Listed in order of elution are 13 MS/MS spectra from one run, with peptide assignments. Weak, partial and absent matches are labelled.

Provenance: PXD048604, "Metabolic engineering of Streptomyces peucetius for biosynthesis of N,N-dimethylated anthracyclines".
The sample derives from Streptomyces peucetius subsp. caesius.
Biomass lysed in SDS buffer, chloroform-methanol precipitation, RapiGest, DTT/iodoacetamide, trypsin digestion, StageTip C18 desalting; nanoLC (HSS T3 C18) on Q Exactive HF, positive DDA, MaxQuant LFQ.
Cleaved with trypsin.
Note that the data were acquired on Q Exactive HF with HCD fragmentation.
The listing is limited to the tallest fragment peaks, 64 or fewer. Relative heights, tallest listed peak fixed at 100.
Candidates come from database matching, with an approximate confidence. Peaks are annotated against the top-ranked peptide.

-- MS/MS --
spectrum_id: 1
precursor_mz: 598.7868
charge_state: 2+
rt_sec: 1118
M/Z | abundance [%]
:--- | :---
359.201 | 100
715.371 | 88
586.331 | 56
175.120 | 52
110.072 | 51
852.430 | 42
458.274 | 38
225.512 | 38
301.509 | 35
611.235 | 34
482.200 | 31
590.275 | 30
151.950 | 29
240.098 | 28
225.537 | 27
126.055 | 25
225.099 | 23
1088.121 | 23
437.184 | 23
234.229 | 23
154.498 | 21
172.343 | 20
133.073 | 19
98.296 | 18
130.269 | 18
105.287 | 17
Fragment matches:
ion	m/z
y1+	175.120
y3+	359.201
y4+	458.274
y5+	586.331
y6+	715.371
y7+	852.430
b4+	482.200
b5+	611.235
b2-H2O+	240.098
precursor-NH3++	590.275
int SH	225.099
immonium H	110.072
Candidate: [Acetyl]-TNSHEQVPSR [99%]
Molecular formula: C48H77N17O19
Order taken from the database: T1-S3, P8-S9

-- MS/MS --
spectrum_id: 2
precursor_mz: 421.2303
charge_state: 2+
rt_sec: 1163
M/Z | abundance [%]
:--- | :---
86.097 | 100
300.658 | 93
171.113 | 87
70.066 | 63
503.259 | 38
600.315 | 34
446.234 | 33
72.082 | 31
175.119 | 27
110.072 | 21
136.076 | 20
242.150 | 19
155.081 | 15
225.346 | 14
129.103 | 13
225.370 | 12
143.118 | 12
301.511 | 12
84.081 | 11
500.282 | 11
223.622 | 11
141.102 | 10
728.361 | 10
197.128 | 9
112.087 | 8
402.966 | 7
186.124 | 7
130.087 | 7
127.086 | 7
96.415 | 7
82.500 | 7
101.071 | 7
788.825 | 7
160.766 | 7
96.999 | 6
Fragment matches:
ion	m/z
y1+	175.119
y4+	446.234
y4++	223.622
y5+	503.259
y6+	600.315
y6++	300.658
y8+	728.361
b2+	171.113
b3+	242.150
a2+	143.118
int PG-CO	127.086
int PG	155.081
immonium P	70.066
immonium L/I	86.097
immonium R-NH3	112.087
Candidate: IGAPGPSSR [99%]
Molecular formula: C35H60N12O12
Order taken from the database: P6-S8

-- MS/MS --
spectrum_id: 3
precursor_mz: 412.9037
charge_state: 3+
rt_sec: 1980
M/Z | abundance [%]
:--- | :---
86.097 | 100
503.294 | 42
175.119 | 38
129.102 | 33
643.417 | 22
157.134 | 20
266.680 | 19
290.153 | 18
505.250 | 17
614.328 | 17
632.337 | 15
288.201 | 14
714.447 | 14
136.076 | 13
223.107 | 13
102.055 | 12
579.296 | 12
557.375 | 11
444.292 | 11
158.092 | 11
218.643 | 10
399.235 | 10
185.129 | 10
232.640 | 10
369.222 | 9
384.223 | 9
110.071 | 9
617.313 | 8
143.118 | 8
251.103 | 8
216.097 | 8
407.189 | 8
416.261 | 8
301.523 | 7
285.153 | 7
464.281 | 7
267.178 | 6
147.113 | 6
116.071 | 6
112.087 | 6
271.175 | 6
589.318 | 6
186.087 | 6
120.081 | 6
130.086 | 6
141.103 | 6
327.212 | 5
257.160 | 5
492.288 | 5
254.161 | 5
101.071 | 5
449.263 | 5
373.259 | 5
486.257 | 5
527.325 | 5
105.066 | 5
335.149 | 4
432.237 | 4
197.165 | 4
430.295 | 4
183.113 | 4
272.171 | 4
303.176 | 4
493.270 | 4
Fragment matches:
ion	m/z
y1+	175.119
y2+	288.201
y3+	416.261
y4+	503.294
y5+	632.337
b4+	492.288
y1-NH3+	158.092
y2-NH3+	271.175
y3-NH3+	399.235
y5-H2O+	614.328
immonium L/I	86.097
immonium Q	101.071
immonium E	102.055
immonium R-NH3	112.087
immonium Y	136.076
Candidate: LKSYLESQLR [99%]
Molecular formula: C55H93N15O17
Order taken from the database: L1-Y4

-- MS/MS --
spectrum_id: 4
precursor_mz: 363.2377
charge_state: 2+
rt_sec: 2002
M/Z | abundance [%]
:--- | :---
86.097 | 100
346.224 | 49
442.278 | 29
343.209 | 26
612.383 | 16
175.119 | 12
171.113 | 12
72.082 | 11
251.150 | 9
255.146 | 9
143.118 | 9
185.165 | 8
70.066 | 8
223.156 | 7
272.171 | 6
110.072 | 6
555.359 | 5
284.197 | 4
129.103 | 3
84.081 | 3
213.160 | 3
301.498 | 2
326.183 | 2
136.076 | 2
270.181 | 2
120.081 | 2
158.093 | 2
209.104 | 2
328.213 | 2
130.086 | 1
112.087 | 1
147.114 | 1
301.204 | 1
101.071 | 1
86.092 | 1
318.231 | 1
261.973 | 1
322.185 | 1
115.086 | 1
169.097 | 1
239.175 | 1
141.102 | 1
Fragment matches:
ion	m/z
y1+	175.119
y2+	272.171
y3+	343.209
y4+	442.278
y5+	555.359
y6+	612.383
b2+	171.113
b3+	284.197
y1-NH3+	158.093
y2-NH3+	255.146
y3-NH3+	326.183
a2+	143.118
int AP-CO	141.102
int AP	169.097
int LV-CO	185.165
int LV	213.160
int GLV	270.181
immonium P	70.066
immonium V	72.082
immonium L/I	86.097
immonium R-NH3	112.087
Candidate: LGLVAPR [99%]
Molecular formula: C33H60N10O8
Order taken from the database: none

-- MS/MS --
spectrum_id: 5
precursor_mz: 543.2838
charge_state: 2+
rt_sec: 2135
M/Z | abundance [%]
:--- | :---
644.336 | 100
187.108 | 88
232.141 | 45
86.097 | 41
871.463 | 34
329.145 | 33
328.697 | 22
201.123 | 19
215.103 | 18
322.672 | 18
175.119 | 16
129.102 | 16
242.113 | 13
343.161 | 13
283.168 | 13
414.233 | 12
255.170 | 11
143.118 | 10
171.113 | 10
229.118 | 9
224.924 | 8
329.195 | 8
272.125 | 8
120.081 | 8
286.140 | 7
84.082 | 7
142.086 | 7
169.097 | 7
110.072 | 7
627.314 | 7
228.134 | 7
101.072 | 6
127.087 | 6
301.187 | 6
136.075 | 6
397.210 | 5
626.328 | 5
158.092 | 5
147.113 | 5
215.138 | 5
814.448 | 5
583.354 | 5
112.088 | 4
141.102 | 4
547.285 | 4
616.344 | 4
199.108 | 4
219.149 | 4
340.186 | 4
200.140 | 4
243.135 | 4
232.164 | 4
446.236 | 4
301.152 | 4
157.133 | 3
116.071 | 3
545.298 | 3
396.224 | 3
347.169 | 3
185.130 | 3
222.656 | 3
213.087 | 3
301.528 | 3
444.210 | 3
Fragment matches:
ion	m/z
y1+	175.119
y2+	232.141
y3+	347.169
y4+	446.236
y5+	547.285
y6+	644.336
y6++	322.672
y8+	814.448
y9+	871.463
b2+	215.103
b3+	272.125
b4+	329.145
y1-NH3+	158.092
y6-H2O+	626.328
y6-NH3+	627.314
a2+	187.108
a4+	301.152
int GL-CO	143.118
int GL	171.113
int PT	199.108
int TV	201.123
int GGL	228.134
immonium L/I	86.097
immonium R-NH3	112.088
Candidate: DVGGLPTVDGR [99%]
Molecular formula: C45H76N14O17
Order taken from the database: D1-V2

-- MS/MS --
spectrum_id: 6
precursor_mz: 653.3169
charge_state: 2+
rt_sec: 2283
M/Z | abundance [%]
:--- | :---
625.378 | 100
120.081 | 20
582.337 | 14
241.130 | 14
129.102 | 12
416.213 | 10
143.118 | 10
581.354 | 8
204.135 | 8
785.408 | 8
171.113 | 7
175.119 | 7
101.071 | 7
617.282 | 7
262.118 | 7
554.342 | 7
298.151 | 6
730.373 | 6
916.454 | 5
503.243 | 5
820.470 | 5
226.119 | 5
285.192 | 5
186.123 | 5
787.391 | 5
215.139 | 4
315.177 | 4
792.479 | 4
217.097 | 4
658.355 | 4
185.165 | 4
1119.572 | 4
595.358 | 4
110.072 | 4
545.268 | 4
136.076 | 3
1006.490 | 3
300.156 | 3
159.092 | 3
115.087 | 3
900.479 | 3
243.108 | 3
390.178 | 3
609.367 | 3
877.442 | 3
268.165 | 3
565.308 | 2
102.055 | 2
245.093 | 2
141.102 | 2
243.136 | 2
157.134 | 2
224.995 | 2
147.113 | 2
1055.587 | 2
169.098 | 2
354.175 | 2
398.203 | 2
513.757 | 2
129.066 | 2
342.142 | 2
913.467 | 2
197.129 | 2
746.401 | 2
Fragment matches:
ion	m/z
y1+	147.113
y2+	204.135
y4+	416.213
y5+	503.243
y6+	617.282
y7+	730.373
y8+	916.454
b2+	262.118
b3+	390.178
y1-H2O+	129.102
y4-H2O+	398.203
y9-H2O++	513.757
b2-NH3+	245.093
immonium Q	101.071
immonium F	120.081
immonium W	159.092
Candidate: FNQWLNSPDGK [99%]
Molecular formula: C59H84N16O18
Order taken from the database: F1-N2, P8-D9
Likely co-fragmented peptide: GKLEMELTVER, charge 2, m/z 652.85; its peaks: y1+ 175.119, b2+ 186.123, y6+ 746.401, y7+ 877.442, y8+ 1006.490, y9+ 1119.572

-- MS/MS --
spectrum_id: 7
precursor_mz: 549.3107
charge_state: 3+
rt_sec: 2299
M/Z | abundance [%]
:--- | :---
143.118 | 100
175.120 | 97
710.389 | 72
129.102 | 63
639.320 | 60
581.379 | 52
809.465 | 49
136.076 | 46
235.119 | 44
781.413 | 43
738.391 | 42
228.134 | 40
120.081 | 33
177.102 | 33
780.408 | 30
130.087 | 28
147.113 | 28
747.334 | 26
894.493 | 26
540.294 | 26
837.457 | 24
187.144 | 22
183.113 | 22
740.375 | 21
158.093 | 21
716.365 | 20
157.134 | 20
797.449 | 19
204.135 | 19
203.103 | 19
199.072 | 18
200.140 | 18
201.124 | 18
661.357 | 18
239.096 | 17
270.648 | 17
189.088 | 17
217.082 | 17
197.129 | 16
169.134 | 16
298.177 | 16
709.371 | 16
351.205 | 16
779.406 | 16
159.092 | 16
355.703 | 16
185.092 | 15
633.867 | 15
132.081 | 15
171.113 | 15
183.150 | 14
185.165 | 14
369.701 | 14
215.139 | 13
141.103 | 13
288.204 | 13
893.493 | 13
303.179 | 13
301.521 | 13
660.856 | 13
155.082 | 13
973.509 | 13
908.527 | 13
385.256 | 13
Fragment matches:
ion	m/z
y1+	175.120
y4+	540.294
y4++	270.648
y6+	710.389
y6++	355.703
y7+	809.465
y8+	908.527
b7+	639.320
b8+	738.391
b8++	369.701
b9+	837.457
y1-NH3+	158.093
b4-NH3++	177.102
Candidate: GRGVGPDVVVGLHVER [90%]
Molecular formula: C71H120N24O21
Order taken from the database: G1-D7, G11-L12, H13-E15

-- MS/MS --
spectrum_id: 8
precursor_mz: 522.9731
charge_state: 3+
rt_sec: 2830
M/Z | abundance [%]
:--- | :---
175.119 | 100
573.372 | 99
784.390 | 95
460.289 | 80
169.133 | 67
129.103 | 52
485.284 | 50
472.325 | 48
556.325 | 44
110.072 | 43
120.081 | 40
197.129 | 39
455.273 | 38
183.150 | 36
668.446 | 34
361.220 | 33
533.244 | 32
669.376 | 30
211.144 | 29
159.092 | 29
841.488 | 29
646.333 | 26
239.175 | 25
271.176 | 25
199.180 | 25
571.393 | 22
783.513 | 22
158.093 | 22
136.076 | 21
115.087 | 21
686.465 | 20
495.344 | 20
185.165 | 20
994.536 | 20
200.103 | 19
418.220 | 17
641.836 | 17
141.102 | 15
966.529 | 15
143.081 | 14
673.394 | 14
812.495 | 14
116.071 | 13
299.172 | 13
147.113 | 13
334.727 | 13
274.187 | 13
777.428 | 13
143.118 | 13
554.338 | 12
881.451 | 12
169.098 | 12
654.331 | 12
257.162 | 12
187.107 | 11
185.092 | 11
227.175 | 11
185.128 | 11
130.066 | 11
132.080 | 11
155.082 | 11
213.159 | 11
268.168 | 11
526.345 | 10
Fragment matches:
ion	m/z
y1+	175.119
y2+	274.187
y3+	361.220
y4+	460.289
y5+	573.372
y6+	686.465
y7+	783.513
b4+	455.273
b5+	554.338
b6+	669.376
b7+	784.390
b8+	881.451
b9+	994.536
y1-NH3+	158.093
y2-NH3+	257.162
y6-H2O+	668.446
y6-H2O++	334.727
a5+	526.345
Candidate: RLGQVDDPLLVSVR [99%]
Molecular formula: C68H119N21O21
Order taken from the database: R1-Q4
Likely co-fragmented peptide: AAGVVLLKPASPGTGVIAGGPVR, charge 4, m/z 522.57; its peaks: b2+ 143.081, b3+ 200.103, b4+ 299.172, y5+ 485.284, y6+ 556.325

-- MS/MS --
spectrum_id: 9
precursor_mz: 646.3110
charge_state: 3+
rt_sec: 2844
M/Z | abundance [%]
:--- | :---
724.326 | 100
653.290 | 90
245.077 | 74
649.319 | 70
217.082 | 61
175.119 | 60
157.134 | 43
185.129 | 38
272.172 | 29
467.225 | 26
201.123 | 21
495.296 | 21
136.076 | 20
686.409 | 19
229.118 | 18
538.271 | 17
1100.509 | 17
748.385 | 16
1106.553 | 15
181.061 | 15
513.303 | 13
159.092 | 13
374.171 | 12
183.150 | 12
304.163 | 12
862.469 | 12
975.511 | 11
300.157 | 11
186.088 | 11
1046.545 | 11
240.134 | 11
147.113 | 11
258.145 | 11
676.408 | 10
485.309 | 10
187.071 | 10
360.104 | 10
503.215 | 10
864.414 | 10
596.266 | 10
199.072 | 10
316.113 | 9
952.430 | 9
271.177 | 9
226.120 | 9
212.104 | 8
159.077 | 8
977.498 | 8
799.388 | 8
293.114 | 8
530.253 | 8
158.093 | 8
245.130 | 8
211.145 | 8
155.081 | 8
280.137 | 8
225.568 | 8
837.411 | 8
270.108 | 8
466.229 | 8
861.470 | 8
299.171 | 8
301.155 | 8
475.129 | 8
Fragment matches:
ion	m/z
y1+	175.119
y2+	304.163
y3+	467.225
y4+	596.266
y5+	653.290
y6+	724.326
y7+	837.411
y8+	952.430
b2+	185.129
b6+	513.303
b11+	1100.509
y1-NH3+	158.093
b6-H2O+	495.296
a2+	157.134
a6+	485.309
int TGV-H2O	240.134
int TGV	258.145
int DIA	300.157
int DED	360.104
int DEDD	475.129
immonium Y	136.076
Candidate: LAATGVLDEDDIAGEYER [99%]
Molecular formula: C82H129N21O33
Order taken from the database: L1-A2, A3-V6, L7-D10

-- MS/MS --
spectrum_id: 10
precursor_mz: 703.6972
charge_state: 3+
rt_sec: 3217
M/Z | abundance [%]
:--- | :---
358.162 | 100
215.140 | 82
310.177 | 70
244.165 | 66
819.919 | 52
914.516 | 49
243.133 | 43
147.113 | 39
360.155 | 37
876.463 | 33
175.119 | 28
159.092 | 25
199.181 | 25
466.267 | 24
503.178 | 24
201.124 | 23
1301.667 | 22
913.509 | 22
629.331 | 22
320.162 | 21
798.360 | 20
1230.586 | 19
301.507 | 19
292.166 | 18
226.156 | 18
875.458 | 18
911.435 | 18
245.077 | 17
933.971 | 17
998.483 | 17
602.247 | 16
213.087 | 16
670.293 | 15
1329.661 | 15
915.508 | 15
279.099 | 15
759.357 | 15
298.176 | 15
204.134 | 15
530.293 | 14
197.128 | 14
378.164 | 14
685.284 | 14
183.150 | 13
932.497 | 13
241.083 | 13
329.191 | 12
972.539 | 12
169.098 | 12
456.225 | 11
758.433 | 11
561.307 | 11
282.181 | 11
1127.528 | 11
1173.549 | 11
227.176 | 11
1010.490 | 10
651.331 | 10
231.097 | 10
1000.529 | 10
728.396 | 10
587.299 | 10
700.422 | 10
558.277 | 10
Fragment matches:
ion	m/z
y1+	147.113
y2+	310.177
y4+	466.267
y5+	629.331
y6+	728.396
y13++	819.919
y14++	876.463
y15++	933.971
b2+	243.133
b3+	358.162
y2-H2O+	292.166
a2+	215.140
int VYG	320.162
int PWRDD	670.293
int PWRDDQ	798.360
immonium W	159.092
Candidate: IEDIPWRDDQIVYGVYK [99%]
Molecular formula: C98H145N23O29
Order taken from the database: I1-E2, P5-I11, G14-V15

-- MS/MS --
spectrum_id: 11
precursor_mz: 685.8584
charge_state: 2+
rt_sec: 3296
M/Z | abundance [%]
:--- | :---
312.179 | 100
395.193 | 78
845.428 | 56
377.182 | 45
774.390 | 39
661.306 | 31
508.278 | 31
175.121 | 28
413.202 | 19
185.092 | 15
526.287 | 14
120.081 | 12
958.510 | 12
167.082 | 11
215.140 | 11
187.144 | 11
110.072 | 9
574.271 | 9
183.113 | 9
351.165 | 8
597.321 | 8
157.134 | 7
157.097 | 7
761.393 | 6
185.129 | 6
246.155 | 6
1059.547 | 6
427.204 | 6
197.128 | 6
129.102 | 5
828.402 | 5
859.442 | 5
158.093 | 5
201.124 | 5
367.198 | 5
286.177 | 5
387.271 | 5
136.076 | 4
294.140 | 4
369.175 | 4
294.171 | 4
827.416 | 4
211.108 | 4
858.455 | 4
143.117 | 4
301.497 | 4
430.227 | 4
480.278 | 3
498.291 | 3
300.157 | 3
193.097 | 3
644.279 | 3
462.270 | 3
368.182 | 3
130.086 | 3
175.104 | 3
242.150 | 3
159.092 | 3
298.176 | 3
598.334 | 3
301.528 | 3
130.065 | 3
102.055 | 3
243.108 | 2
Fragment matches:
ion	m/z
y1+	175.121
y2+	312.179
y3+	427.204
y4+	574.271
y5+	661.306
y6+	774.390
y7+	845.428
y8+	958.510
b2+	211.108
b4+	413.202
b5+	526.287
b6+	597.321
b10+	1059.547
y1-NH3+	158.093
y5-NH3+	644.279
y7-H2O+	827.416
y7-NH3+	828.402
b2-H2O+	193.097
b3-H2O+	294.140
b4-H2O+	395.193
b5-H2O+	508.278
a2+	183.113
a5+	498.291
int LA-CO	157.134
int LA	185.129
int TL-CO	187.144
int TL-H2O	197.128
int VT	201.124
int TL	215.140
int TLA	286.177
immonium H	110.072
immonium F	120.081
Candidate: [Gln->pyro-Glu]-QVTTLALSFDHR [99%]
Molecular formula: C61H95N17O19
Order taken from the database: Q1-V2

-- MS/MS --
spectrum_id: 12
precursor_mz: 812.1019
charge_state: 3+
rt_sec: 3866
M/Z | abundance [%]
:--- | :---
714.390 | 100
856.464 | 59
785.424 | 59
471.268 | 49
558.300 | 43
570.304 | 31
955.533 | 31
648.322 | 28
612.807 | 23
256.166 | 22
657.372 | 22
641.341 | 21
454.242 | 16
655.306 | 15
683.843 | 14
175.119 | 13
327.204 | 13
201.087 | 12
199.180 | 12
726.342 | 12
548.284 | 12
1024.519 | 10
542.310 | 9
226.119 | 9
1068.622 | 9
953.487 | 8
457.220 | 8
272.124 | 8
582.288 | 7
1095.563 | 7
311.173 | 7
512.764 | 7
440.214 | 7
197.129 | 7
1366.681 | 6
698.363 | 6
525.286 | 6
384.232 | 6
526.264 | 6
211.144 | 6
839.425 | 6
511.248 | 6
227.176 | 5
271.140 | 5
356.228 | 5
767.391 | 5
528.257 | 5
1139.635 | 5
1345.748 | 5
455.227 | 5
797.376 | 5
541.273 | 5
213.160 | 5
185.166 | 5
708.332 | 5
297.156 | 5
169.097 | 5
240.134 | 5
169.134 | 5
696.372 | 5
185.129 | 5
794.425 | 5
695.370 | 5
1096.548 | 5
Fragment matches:
ion	m/z
y1+	175.119
y4+	471.268
y5+	558.300
y6+	657.372
y7+	714.390
y8+	785.424
y9+	856.464
y10+	955.533
y11+	1068.622
b3+	256.166
b4+	327.204
b6+	570.304
b7+	641.341
b8+	698.363
b11+	953.487
b12+	1024.519
b13+	1095.563
b16+	1366.681
y4-NH3+	454.242
y5-NH3+	541.273
y5-NH3++	271.140
y7-H2O+	696.372
b9-H2O+	767.391
a6+	542.310
int PA	169.097
int AL	185.129
int LV-CO	185.166
int AE	201.087
int LV	213.160
int PQ	226.119
int PAA	240.134
int AAE	272.124
int PQA	297.156
int PAAA	311.173
int PAAAE	440.214
int PAAAEA	511.248
Candidate: AALAGWAGSPAAAEAALVAAGVSPQAR [99%]
Molecular formula: C107H172N32O33
Order taken from the database: A1-L3, G5-W6, S9-A11, E14-A16, P24-A26

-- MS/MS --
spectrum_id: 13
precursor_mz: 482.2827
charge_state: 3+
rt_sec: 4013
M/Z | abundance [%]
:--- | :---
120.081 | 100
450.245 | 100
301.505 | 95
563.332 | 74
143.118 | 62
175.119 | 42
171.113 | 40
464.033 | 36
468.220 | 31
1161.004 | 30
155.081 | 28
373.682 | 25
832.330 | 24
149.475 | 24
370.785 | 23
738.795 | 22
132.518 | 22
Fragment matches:
ion	m/z
y1+	175.119
y4+	450.245
y5+	563.332
b2+	171.113
a2+	143.118
int PG	155.081
immonium F	120.081
Candidate: GLLPPGFSLIGFAR [75%] or GLLPPGFSLLGFAR [10%]